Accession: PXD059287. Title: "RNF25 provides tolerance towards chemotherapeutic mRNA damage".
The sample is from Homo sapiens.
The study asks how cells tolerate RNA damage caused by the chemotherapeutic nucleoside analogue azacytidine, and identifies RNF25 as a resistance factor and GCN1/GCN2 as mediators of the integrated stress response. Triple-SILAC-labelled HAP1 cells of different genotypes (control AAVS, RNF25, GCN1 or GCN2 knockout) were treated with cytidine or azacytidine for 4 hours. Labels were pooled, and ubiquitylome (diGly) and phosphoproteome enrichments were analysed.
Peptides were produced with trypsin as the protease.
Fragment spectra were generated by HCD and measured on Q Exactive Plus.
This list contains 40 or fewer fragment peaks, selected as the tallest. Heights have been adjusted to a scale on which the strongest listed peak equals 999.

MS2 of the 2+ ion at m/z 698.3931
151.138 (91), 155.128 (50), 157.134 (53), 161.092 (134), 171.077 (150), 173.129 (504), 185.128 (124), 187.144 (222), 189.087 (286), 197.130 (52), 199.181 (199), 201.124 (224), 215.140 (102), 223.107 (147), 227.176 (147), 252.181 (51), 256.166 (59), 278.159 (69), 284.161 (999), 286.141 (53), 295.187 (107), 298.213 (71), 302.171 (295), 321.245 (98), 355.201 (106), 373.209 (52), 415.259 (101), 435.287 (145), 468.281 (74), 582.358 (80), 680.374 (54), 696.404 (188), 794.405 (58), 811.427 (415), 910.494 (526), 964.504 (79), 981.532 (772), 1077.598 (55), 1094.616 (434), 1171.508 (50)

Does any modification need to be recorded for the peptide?
Yes; a SILAC label on K13.

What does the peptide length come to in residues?
A total of 13 residues.

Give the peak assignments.
y1 +K(+4) (151.138) | y3 +GI (321.245) | y4 +N (435.287) | y5 +F (582.358) | y6 +N (696.404) | y7 +D (811.427) | y8 +V (910.494) | y9 +A (981.532) | y10 +L (1094.616) | b2 +ST (189.087) | b3 +I (302.171) | b4 +L (415.259) | y7-NH3 (794.405) | y9-NH3 (964.504) | y10-NH3 (1077.598) | b2-H2O (171.077) | b3-H2O (284.161) | b5-H2O (468.281) | a2 (161.092) | internal LA-CO (157.134) | internal LA (185.128) | internal TI-CO (187.144) | internal TI-H2O (197.130) | internal IL-CO (199.181) | internal TI (215.140) | internal IL (227.176) | internal AVD (286.141) | internal ILA (298.213)

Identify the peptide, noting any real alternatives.
STILAVDNFNGIK(+4), almost certain, 99%

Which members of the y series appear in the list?
y1, y3, y4, y5, y6, y7, y8, y9 and y10.

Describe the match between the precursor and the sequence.
Referenced to the computed m/z of 698.3926, the error is +0.7 ppm.

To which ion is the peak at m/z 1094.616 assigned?
Identity of m/z 1094.616: y10 - the last 10 residues (LAVDNFNGIK), charge 1+.

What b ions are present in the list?
b2, b3 and b4.